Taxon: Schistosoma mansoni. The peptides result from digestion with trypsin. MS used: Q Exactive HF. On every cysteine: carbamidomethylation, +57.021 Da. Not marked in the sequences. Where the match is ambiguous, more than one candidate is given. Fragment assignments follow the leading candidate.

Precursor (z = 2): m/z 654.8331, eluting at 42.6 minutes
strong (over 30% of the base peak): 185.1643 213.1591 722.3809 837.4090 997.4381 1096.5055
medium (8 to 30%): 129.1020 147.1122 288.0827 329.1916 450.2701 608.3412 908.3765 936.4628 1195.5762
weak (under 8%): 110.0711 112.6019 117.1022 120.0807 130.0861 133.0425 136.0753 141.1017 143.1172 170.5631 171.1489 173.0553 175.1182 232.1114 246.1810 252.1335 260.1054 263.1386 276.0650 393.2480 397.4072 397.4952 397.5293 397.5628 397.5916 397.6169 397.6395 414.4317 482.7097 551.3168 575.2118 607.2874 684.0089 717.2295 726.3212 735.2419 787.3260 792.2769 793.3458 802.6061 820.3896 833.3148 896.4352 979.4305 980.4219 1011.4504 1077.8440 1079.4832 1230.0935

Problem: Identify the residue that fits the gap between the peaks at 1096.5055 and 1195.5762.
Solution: Gap of 99.0707 observed, consistent with residue mass 99.0684 for valine (V).

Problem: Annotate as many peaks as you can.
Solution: y1 +K (147.11), y2 +V (246.18), y3 +F (393.25), y4 +G (450.27), y5 +T (551.32), y6 +G (608.34), y7 +N (722.38), y8 +D (837.41), y9 +C (997.44), y10 +V (1096.51), y11 +V (1195.58), b2 +IV (213.16), y1-H2O (129.10), y1-NH3 (130.09), y9-H2O (979.43), y10-NH3 (1079.48), a2 (185.16), int(VC-CO) (232.11), int(VC) (260.11), int(CD) (276.07), imm F (120.08), imm C(cam) (133.04)

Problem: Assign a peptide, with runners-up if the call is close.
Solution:
* IVVCDNGTGFVK 0.99